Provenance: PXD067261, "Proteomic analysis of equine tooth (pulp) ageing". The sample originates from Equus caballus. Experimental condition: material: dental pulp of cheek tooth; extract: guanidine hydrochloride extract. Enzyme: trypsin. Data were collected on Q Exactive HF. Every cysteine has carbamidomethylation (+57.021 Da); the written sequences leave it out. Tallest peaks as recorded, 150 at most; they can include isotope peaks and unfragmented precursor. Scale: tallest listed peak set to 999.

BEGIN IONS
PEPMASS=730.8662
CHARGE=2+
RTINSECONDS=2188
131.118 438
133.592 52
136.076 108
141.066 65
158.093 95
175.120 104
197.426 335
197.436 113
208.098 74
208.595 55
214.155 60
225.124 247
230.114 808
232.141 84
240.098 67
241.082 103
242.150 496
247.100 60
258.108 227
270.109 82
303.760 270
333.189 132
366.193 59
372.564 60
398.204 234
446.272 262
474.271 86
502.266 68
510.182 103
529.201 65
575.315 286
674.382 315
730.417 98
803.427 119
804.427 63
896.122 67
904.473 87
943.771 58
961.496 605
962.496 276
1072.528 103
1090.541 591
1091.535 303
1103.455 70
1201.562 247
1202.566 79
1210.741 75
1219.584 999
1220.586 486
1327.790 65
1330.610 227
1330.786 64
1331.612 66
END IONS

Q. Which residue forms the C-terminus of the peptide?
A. Arginine, R.

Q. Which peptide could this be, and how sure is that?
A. IQEEGTEVELTGR
Confidence: 99%

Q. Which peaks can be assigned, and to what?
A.
175.120	y1+
232.141	y2+
333.189	y3+
446.272	y4+
575.315	y5+
674.382	y6+
803.427	y7+
904.473	y8+
961.496	y9+
1090.541	y10+
1219.584	y11+
242.150	b2+
158.093	y1-NH3+
1072.528	y10-H2O+
1201.562	y11-H2O+
1330.610	y12-NH3+
225.124	b2-NH3+
214.155	a2+
230.114	int(QE-CO)
240.098	int(QE-H2O)
258.108	int(QE)
804.427	y7+ isotope
962.496	y9+ isotope
1091.535	y10+ isotope
1202.566	y11-H2O+ isotope
1220.586	y11+ isotope
1331.612	y12-NH3+ isotope

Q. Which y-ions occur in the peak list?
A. y1, y2, y3, y4, y5, y6, y7, y8, y9, y10 and y11.

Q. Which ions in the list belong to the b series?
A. b2.

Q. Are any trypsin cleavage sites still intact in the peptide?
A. None.

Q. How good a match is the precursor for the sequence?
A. m/z (calc) = 730.8650; error = +1.6 ppm.